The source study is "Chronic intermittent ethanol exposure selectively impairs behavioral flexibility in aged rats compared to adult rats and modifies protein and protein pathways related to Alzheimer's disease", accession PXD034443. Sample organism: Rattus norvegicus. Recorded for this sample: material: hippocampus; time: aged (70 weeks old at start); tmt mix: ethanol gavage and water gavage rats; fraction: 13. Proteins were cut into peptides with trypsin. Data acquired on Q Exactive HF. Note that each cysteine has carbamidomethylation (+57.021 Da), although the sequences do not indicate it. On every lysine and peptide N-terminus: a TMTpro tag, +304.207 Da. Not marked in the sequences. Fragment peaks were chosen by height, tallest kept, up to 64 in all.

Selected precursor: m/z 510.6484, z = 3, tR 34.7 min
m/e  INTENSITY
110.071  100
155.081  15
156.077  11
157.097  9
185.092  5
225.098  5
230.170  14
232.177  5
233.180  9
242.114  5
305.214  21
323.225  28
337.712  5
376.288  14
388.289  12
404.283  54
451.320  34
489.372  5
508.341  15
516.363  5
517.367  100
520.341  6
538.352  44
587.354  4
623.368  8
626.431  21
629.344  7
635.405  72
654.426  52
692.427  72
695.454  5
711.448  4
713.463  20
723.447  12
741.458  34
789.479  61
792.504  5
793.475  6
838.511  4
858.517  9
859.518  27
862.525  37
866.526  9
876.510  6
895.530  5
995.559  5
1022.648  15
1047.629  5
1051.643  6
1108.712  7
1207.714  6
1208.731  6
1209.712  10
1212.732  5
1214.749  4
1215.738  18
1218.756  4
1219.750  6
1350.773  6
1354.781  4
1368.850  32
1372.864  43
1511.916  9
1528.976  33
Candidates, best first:
1. VLHSPGPSK (firm)
Modifications: only the fixed ones
Calculated monoisotopic mass: 1528.9223 Da
Mass error: +0.7 ppm
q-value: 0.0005
Neutral mass: 1528.923 Da
Assignments: 110.071 imm(H); 517.367 b2; 635.405 y3; 692.427 y4; 789.479 y5; 404.283 b1; 654.426 b3; 538.352 y2; 451.320 y1; 741.458 b4; 626.431 a3; 305.214 whole tag; 713.463 a4; 155.081 internal PG; 376.288 a1; 723.447 b4-H2O; 157.097 internal SP-CO; 520.341 y2-H2O; 876.510 y6; 895.530 b6; 489.372 a2; 185.092 internal SP; 225.098 internal HS; 242.114 internal SPG; 337.712 y4-H2O++; 995.559 y7-H2O; 838.511 b5